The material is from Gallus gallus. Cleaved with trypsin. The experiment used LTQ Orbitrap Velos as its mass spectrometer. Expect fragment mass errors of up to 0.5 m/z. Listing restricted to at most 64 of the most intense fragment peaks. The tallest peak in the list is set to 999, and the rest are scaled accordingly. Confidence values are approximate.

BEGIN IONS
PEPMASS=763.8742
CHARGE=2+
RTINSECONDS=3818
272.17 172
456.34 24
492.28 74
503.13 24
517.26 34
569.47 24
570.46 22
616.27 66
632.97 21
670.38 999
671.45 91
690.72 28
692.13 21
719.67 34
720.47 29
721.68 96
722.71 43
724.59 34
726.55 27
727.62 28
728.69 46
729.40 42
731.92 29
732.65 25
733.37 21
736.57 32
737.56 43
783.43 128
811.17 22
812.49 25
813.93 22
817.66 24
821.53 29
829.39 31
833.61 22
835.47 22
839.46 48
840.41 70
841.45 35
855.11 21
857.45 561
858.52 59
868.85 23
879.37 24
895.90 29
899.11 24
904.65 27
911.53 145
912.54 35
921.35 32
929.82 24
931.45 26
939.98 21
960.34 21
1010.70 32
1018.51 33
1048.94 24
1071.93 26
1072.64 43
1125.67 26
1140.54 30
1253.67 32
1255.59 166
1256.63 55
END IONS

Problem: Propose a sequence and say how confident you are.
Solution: LC[Carbamidomethyl]QDVQIPWDPR, 99%

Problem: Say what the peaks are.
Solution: 272.17 -> y2, 517.26 -> b4, 616.27 -> b5, 670.38 -> y5, 671.45 -> y5 13C, 783.43 -> y6, 839.46 -> b7-H2O, 840.41 -> b7-NH3, 841.45 -> b7-NH3 13C, 857.45 -> b7, 858.52 -> b7 13C, 911.53 -> y7, 912.54 -> y7 13C, 1125.67 -> y9, 1140.54 -> b9, 1253.67 -> y10, 1255.59 -> b10, 1256.63 -> b10 13C

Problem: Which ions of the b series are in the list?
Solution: b4, b5, b7, b9 and b10.